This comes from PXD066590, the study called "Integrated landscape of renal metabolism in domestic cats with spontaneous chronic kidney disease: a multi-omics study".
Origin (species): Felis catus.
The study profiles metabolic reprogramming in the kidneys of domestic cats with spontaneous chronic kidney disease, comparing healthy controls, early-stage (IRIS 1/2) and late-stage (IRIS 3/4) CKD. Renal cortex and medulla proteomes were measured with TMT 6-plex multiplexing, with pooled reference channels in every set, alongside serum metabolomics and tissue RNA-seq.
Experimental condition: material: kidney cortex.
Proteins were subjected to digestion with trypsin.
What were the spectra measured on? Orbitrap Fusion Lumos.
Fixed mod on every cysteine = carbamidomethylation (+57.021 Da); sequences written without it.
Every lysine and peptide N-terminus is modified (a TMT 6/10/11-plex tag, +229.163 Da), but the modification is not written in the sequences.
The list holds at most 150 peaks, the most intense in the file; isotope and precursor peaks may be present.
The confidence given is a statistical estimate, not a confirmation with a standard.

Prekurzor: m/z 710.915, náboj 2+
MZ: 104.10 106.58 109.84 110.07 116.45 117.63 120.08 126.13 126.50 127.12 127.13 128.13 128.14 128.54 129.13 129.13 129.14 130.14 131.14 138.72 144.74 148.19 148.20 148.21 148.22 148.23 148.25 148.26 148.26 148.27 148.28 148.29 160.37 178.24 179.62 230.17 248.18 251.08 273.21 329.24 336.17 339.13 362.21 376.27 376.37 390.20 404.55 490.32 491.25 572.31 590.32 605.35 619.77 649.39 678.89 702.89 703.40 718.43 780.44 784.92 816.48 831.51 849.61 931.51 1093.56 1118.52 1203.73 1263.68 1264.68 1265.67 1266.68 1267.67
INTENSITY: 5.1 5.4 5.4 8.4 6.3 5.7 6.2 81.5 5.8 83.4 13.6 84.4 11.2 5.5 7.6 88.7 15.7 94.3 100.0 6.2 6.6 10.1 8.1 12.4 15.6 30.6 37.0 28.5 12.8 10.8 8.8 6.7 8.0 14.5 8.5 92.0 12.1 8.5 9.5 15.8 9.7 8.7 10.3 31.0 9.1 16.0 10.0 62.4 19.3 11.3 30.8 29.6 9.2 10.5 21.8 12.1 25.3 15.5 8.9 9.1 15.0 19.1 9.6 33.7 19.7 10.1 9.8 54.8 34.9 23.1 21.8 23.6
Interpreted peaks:
- reporter ion, 126.13
- reporter ion, 127.12
- reporter ion, 127.13
- reporter ion, 128.13
- reporter ion, 128.14
- reporter ion, 129.13
- reporter ion, 129.13
- reporter ion, 129.14
- reporter ion, 130.14
- reporter ion, 131.14
- cleaved tag, 230.17
- a1, 362.21
- y1, 376.27
- b1, 390.20
- y2, 490.32
- b2, 491.25
- b3-H2O, 572.31
- b3, 590.32
- y3, 605.35
- b4, 703.40
- y4, 718.43
- b5, 816.48
- y5, 831.51
- b6, 931.51
Peptide call: CTVILN[Deamidated]NK (confidence 0.99)
Molecular formula: C56[13C]8H111N13[15N]2O18S
Calculated monoisotopic mass: 1419.8161 Da
Matched intensity: 61%
Bonds covered: 7 of 7
Protein match: Platelet endothelial cell adhesion molecule (PECAM1, A0ABI7ZV61)
Position in protein: 109-116
Precursor neutral mass: 1419.815 Da
Residues the ladder does not order: none